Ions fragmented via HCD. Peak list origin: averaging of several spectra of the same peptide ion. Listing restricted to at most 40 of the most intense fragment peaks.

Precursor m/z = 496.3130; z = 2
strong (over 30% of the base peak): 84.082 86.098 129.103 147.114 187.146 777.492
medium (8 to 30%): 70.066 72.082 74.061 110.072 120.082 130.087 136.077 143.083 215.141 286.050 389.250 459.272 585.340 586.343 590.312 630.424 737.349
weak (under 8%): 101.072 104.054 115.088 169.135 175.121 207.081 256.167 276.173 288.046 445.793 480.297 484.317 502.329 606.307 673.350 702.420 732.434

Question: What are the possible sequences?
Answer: {"TLFKELIK": "very strong, 99%"}

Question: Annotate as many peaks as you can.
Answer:
- a1, 74.061
- immonium K-NH3, 84.082
- immonium L/I, 86.098
- immonium F, 120.082
- y1-H2O, 129.103
- y1-NH3, 130.087
- y1, 147.114
- a2, 187.146
- b2, 215.141
- int(FK), 276.173
- y6 2+, 389.250
- y7 2+, 445.793
- y4-H2O, 484.317
- y4, 502.329
- y5, 630.424
- b6, 732.434
- y6, 777.492

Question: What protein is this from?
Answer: Holliday junction branch migration complex subunit RuvA (ruvA, P0A809), residues 70 to 77.

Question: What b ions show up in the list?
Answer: b2 and b6.

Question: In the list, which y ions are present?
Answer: y1, y4, y5, y6 and y7.